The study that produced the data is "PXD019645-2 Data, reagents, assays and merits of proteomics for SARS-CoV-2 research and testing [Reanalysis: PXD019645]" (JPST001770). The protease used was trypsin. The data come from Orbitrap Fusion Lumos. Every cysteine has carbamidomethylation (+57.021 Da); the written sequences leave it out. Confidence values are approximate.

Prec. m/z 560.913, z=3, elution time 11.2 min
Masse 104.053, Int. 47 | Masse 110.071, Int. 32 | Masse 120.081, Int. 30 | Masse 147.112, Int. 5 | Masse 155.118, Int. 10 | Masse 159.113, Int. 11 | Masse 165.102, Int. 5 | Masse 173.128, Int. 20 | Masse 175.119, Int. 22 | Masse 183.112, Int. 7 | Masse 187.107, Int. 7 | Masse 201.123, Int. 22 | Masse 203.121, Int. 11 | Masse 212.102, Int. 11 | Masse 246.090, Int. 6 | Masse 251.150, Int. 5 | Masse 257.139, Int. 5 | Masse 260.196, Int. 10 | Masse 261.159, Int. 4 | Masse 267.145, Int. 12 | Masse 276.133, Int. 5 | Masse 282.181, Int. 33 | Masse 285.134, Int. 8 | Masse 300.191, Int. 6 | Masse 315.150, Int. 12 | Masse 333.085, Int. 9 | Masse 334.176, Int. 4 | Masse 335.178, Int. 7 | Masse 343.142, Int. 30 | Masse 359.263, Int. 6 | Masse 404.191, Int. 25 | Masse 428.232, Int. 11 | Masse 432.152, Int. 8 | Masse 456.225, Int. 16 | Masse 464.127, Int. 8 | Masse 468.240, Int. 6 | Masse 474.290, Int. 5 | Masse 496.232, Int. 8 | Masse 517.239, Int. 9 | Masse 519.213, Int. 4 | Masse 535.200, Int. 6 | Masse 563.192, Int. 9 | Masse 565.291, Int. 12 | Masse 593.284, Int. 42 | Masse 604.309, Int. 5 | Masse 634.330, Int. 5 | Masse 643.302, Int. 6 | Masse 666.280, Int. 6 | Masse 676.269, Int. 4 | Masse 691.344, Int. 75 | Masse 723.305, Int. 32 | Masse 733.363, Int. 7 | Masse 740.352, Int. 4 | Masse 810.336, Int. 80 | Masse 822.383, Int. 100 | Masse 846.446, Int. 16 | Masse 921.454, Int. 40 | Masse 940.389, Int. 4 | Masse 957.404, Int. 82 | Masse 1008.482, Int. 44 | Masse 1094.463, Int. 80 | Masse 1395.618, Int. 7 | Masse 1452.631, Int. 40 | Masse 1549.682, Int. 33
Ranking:
1. MPGGMIHFSGFDNDR (0.99)
Modified residues: none
Formula: C72H105N21O22S2
Share of listed intensity explained: 53%
Bonds covered: 12 of 14
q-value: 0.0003
Measured neutral mass: 1679.717 Da
Order taken from the database: M5-I6, N13-D14
Assignments: 104.053: Imm-M | 110.071: Imm-H | 120.081: Imm-F | 175.119: y1 | 212.102: internal PGG | 246.090: internal GGM | 251.150: internal IH | 257.139: internal HF-CO | 285.134: internal HF | 315.150: a4 | 343.142: b4 | 404.191: y3 | 456.225: internal PGGMI | 519.213: y4 | 593.284: internal PGGMIH | 666.280: y5 | 723.305: y6 | 810.336: y7 | 957.404: y8 | 1094.463: y9 | 1395.618: y12 | 1452.631: y13 | 1549.682: y14